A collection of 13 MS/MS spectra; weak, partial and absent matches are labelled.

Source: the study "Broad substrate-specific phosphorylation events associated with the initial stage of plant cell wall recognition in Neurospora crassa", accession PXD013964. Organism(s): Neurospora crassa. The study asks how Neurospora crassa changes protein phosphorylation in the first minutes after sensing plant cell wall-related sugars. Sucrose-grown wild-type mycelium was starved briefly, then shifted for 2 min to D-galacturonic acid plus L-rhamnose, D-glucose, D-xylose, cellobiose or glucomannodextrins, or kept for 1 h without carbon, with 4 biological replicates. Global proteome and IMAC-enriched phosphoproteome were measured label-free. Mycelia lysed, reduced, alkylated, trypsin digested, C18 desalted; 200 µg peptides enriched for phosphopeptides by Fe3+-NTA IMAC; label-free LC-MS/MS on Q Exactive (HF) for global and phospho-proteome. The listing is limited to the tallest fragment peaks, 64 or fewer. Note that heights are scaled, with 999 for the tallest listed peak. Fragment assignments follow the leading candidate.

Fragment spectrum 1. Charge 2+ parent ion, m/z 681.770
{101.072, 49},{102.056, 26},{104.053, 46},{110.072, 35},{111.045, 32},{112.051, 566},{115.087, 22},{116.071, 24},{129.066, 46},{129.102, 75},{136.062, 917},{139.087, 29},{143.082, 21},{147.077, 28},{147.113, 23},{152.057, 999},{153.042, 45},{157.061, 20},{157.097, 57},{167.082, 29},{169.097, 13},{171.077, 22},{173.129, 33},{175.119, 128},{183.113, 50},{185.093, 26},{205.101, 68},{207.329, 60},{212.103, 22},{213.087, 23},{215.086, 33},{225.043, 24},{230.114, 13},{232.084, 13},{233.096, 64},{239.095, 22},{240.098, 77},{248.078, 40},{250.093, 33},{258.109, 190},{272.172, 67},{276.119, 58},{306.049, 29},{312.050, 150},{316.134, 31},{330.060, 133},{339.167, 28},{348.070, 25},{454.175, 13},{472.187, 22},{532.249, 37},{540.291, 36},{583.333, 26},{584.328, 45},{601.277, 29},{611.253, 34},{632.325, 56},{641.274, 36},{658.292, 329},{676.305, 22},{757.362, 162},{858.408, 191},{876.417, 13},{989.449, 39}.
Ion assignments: y1 +R 175.119 | y4 +NNE 532.249 | b3 +SST 276.119 | y5-H3PO4 601.277 | y6-H3PO4 658.292 | y7-H3PO4 757.362 | y8-H3PO4 858.408 | y9-H3PO4 989.449 | b2-H2O 157.061 | b3-H2O 258.109 | a2 147.077 | Imm-E 102.056 | Imm-M 104.053
Candidates: {"SSTMTVGS[Phospho]NNER": "95%"}
Theoretical neutral mass: 1361.5283 Da
Measured neutral mass: 1361.525 Da
Order taken from the database: S1-T3, M4-S8, N9-E11

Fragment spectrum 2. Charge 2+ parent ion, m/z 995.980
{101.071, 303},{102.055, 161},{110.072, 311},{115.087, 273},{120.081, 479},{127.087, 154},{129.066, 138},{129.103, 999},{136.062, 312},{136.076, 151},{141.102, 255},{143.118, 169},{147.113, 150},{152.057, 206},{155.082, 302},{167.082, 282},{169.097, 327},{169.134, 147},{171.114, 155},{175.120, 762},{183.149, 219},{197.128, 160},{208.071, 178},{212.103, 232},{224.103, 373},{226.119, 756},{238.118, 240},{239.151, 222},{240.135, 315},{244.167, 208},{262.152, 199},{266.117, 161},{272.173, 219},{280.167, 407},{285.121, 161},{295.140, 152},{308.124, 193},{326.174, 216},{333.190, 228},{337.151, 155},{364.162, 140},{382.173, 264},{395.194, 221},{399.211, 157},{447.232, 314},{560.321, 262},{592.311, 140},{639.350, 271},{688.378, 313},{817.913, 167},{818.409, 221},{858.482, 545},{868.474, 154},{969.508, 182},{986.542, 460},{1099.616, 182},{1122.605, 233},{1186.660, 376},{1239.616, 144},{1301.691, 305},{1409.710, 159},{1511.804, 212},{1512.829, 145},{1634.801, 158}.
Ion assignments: y1 +R 175.120 | y3 +GT 333.190 | y4 +N 447.232 | y5 +L 560.321 | y6 +Q 688.378 | y8 +GL 858.482 | y9 +Q 986.542 | y10 +I 1099.616 | y11 +S 1186.660 | y12 +D 1301.691 | y9-NH3 969.508 | b3-H2O 238.118 | b4-H2O 295.140 | b5-H3PO4 382.173 | b7-H3PO4 592.311 | int(GPG) 212.103 | int(PLD) 326.174 | Imm-Q 101.071
Candidates: {"TGPGS[Phospho]PLDSIQGLQLNGTR": "80%", "T[Phospho]GPGSPLDSIQGLQLNGTR": "20%"}
Same sequence; the site is what is uncertain.
Measured neutral mass: 1989.945 Da

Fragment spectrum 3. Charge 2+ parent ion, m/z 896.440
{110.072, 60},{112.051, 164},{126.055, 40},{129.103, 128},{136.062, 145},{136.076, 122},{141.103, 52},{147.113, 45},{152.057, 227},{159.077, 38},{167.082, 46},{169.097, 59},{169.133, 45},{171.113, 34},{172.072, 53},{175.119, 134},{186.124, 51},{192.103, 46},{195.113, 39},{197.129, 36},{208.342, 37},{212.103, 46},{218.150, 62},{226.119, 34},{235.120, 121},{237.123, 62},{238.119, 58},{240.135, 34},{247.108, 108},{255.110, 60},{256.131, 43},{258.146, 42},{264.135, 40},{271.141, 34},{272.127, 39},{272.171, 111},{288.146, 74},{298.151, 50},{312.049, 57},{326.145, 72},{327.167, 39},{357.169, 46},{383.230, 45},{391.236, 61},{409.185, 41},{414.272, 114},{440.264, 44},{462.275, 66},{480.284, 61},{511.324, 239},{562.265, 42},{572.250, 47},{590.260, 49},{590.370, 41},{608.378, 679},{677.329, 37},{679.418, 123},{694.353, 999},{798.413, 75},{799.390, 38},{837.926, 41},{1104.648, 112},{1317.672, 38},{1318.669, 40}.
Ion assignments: none made
Candidates: none found
Measured neutral mass: 1790.865 Da

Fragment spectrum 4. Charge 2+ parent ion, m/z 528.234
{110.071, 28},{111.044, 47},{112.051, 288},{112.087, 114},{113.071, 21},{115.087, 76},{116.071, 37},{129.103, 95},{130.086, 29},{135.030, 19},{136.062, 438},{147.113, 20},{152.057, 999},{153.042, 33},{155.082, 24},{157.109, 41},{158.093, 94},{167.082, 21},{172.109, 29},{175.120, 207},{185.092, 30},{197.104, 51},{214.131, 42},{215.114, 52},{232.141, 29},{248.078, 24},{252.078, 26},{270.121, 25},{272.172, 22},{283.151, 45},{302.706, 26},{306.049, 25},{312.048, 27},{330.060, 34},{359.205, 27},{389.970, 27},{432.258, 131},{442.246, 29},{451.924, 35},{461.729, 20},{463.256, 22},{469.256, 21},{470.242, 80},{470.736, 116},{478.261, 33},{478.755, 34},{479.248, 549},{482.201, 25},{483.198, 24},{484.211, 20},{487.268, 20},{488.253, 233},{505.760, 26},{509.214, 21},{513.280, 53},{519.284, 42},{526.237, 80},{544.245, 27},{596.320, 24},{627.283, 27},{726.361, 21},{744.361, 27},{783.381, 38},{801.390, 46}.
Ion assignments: y1 +R 175.120 | y2 +G 232.141 | y4 +TV 432.258 | b2 +RG 214.131 | y1-H2O 157.109 | y1-NH3 158.093 | y2-NH3 215.114 | y7-H3PO4 744.361 | y8-H3PO4 801.390 | b2-NH3 197.104 | b3-H3PO4 283.151 | b5-H3PO4 526.237 | b6-H3PO4 627.283 | b7-H3PO4 726.361 | b8-H3PO4 783.381 | p-H3PO4²⁺ 479.248 | Imm-R-NH3 112.087
Candidates: {"RGS[Phospho]QDTVGR": "99%"}
Theoretical neutral mass: 1054.4557 Da
Measured neutral mass: 1054.453 Da
Order taken from the database: R1-G2, S3-D5, T6-V7

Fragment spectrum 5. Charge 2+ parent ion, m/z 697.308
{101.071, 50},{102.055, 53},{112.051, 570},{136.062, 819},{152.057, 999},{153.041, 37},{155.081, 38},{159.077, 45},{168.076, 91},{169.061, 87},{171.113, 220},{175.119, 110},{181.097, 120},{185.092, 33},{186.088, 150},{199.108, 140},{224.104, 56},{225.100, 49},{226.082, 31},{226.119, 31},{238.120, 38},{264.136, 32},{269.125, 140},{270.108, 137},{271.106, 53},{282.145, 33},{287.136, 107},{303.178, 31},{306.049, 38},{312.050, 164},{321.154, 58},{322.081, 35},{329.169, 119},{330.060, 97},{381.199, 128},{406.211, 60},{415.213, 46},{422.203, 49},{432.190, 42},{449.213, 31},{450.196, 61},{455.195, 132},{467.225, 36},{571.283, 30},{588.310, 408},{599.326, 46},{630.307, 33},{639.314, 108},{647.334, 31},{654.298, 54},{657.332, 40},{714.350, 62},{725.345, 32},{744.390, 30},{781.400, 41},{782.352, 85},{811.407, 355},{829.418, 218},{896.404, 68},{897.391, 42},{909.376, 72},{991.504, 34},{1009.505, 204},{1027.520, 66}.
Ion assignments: y1 +R 175.119 | y2 +Q 303.178 | y5 +PST 588.310 | y8 +PGS[Phospho] 909.376 | y8²⁺ 455.195 | b2 +QG 186.088 | b3 +T 287.136 | b7 639.314 | y5-NH3 571.283 | y6-H3PO4 657.332 | y6-H3PO4²⁺ 329.169 | y7-H3PO4 714.350 | y8-H3PO4 811.407 | y8-H3PO4²⁺ 406.211 | y10-H3PO4 1009.505 | b2-H2O 168.076 | b2-NH3 169.061 | b3-H2O 269.125 | b3-NH3 270.108 | b5-H2O 467.225 | a1 101.071 | int(PGS[Phospho]) 322.081 | b3-NH3 13C 271.106
Candidates: {"QGTPTPGS[Phospho]PSTQR": "99%"}
Theoretical neutral mass: 1392.6035 Da
Measured neutral mass: 1392.601 Da
Order taken from the database: Q1-G2, P4-T5, P6-G7, P9-T11

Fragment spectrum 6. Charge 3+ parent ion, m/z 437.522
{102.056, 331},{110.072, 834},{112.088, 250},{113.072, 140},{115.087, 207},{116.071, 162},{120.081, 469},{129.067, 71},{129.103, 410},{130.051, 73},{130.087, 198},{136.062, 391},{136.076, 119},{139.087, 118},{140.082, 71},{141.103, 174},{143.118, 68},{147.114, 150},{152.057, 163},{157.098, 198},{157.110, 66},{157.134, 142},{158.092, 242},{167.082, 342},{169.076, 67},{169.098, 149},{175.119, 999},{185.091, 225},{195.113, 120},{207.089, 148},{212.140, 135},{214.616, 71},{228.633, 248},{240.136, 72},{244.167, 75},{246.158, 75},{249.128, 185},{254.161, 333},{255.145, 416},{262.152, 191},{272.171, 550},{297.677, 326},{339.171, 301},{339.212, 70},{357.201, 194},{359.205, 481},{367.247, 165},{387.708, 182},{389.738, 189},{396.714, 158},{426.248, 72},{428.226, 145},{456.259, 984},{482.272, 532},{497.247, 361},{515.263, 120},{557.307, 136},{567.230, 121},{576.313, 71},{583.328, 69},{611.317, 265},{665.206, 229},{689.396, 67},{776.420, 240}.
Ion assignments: y1 +R 175.119 | y2 +P 272.171 | y3 +S 359.205 | y4 +P 456.259 | y4²⁺ 228.633 | y5 +T 557.307 | y1-H2O 157.110 | y1-NH3 158.092 | y2-H2O 254.161 | y2-NH3 255.145 | y6-NH3 611.317 | b2-H3PO4 207.089 | b6-H2O 665.206 | int(PS-CO) 157.098 | int(PS-H2O) 167.082 | int(PS) 185.091 | Imm-H 110.072 | Imm-R-NH3 112.088 | Imm-F 120.081
Candidates: {"HS[Phospho]FSGSATPSPR": "75%", "HSFS[Phospho]GSATPSPR": "20%", "HSFSGS[Phospho]ATPSPR": "5%"}
Same sequence; the site is what is uncertain.
Measured neutral mass: 1309.544 Da

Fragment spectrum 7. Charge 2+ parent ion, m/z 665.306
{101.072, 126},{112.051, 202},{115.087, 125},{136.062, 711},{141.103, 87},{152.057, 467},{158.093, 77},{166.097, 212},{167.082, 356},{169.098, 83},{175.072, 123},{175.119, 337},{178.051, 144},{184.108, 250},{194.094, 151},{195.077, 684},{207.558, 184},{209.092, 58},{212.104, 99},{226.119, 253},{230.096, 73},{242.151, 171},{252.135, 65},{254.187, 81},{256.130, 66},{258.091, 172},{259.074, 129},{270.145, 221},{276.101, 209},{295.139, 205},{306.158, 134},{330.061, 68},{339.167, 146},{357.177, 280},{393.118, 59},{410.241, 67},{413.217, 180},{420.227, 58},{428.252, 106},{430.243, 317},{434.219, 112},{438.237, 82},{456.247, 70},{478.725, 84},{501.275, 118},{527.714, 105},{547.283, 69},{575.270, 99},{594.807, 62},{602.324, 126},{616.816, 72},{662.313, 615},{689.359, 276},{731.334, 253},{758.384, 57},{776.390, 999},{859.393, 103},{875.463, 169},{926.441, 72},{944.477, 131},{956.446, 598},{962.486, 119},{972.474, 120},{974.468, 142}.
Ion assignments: y1 +R 175.119 | y4 +PSA 430.243 | y5 +A 501.275 | y6 +T 602.324 | y7 +S 689.359 | y8 +S 776.390 | y9 +V 875.463 | y9²⁺ 438.237 | b2 +SS 175.072 | y1-NH3 158.093 | y4-NH3 413.217 | y8-H2O 758.384 | y10-H3PO4 944.477 | b3-H2O 270.145 | b4-H3PO4 357.177 | b5-H3PO4 456.247 | int(APS) 256.130
Candidates: {"SSLS[Phospho]VSSTAPSAR": "80%", "SS[Phospho]LSVSSTAPSAR": "10%"}
Same sequence; the site is what is uncertain.
Measured neutral mass: 1328.597 Da

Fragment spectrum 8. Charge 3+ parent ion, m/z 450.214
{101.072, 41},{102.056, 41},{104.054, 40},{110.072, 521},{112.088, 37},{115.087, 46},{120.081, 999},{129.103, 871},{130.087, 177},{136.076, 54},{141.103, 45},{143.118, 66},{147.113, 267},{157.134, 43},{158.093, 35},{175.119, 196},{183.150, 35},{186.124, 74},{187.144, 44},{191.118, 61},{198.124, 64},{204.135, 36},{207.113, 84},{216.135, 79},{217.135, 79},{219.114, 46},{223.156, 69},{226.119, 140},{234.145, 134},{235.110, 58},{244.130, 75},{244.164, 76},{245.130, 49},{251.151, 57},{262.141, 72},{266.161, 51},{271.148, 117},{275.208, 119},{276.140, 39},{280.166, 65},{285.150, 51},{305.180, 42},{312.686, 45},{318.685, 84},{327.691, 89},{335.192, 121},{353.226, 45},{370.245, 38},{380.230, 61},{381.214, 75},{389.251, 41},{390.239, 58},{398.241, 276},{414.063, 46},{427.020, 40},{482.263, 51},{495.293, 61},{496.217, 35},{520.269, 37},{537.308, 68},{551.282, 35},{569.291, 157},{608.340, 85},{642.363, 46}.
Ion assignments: y1 +K 147.113 | y2 +S 234.145 | y3 +T 335.192 | y4 +F 482.263 | y5 +S 569.291 | y5²⁺ 285.150 | b2 +HK 266.161 | y1-H2O 129.103 | y1-NH3 130.087 | y2-H2O 216.135 | y5-H2O 551.282 | y5-H2O²⁺ 276.140 | Imm-H 110.072 | Imm-F 120.081
Candidates: {"HKSS[Phospho]FLSFTSK": "45%", "HKS[Phospho]SFLSFTSK": "35%", "HKSSFLS[Phospho]FTSK": "20%"}
Same sequence; the site is what is uncertain.
Measured neutral mass: 1347.620 Da

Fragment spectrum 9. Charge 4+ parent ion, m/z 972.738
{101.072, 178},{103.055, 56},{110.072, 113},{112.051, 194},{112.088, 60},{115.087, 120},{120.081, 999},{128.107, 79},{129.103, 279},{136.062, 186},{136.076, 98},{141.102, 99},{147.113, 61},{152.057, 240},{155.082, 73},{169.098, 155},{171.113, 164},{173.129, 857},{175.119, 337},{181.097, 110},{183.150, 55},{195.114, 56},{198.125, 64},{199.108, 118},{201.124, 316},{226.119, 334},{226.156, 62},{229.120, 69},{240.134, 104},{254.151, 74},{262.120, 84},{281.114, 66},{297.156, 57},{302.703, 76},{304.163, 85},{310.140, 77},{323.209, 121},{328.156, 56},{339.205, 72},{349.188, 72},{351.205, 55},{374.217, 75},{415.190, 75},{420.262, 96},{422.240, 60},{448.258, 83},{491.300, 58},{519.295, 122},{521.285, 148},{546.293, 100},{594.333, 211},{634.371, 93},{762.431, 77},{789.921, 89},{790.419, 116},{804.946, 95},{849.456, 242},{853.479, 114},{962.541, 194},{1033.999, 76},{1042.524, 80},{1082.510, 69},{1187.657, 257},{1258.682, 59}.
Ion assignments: none made
Candidates: none found
Measured neutral mass: 3886.923 Da

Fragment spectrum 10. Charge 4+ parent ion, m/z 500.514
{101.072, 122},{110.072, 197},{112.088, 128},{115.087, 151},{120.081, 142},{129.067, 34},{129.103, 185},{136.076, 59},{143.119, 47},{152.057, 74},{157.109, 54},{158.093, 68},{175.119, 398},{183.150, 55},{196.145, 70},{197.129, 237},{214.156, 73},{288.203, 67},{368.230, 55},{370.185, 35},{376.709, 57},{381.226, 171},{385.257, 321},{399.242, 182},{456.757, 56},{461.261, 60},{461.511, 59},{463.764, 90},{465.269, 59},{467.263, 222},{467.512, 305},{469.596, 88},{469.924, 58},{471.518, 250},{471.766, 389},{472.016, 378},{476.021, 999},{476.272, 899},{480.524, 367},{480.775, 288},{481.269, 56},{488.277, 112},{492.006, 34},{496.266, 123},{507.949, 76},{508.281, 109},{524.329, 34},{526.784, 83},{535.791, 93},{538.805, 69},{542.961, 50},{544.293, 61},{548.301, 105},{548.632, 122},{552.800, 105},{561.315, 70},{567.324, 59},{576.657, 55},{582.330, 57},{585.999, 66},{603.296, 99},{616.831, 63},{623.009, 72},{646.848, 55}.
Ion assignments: none made
Candidates: no confident match
Measured neutral mass: 1998.027 Da

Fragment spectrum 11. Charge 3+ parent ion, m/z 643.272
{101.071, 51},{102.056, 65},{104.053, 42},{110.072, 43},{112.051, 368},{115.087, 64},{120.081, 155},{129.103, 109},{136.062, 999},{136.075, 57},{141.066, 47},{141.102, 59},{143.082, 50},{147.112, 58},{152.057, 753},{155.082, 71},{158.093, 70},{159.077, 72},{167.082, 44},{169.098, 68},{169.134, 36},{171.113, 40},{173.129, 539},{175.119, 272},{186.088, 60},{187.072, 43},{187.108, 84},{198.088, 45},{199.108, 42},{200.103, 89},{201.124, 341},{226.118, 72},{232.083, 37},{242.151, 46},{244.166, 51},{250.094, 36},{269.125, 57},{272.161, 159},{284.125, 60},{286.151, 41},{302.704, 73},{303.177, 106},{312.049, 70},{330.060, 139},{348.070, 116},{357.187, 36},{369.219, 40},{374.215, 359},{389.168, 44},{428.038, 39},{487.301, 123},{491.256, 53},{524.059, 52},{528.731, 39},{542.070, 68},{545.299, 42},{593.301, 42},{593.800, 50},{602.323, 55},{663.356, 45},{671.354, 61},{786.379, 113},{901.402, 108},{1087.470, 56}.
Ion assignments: y1 +R 175.119 | y2 +Q 303.177 | y3 +A 374.215 | y4 +I 487.301 | y5 +D 602.323 | b2 +SL 201.124 | b3 +A 272.161 | y1-NH3 158.093 | y2-NH3 286.151 | y3-NH3 357.187 | y6-H3PO4 671.354 | y7-H3PO4 786.379 | y8-H3PO4 901.402 | y10-H3PO4 1087.470 | a2 173.129 | a3 244.166 | int(GAG) 186.088 | int(AAG) 200.103 | Imm-Q 101.071 | Imm-E 102.056
Candidates: {"SLAAGAGGGTGEDDS[Phospho]DIAQR": "99%"}
Theoretical neutral mass: 1926.7956 Da
Measured neutral mass: 1926.794 Da
Order taken from the database: S1-L2, A4-S15

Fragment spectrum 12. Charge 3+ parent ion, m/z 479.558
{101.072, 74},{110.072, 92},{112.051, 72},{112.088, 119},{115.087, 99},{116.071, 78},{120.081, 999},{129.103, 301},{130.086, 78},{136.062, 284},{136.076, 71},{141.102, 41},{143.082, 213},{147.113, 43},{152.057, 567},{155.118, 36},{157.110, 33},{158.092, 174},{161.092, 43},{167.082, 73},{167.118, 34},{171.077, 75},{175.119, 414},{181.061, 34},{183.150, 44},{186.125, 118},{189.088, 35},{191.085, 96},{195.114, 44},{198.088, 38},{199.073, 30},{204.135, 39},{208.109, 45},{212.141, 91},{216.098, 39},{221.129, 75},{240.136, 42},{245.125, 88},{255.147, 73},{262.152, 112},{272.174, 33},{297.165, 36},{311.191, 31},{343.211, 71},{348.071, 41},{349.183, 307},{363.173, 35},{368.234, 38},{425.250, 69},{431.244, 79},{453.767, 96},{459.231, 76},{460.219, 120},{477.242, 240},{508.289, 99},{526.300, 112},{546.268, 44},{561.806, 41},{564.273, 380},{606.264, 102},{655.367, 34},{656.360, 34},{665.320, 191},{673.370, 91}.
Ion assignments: none made
Candidates: not identified
Measured neutral mass: 1435.652 Da

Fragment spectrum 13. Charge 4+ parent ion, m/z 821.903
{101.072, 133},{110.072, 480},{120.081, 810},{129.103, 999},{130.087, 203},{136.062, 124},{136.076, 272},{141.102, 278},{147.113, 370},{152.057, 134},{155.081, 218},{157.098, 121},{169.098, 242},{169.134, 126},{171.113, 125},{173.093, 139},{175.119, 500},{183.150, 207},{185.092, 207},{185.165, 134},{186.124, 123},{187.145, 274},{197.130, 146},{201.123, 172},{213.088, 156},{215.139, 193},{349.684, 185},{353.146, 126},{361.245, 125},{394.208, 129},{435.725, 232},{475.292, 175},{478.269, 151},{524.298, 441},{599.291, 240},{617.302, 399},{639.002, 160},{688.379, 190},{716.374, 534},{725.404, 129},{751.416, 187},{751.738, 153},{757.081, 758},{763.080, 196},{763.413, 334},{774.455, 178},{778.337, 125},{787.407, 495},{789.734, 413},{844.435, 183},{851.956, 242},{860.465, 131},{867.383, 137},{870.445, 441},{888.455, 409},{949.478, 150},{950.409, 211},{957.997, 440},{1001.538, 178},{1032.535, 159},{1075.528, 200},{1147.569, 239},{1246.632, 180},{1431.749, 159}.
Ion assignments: none made
Candidates: unknown
Measured neutral mass: 3283.583 Da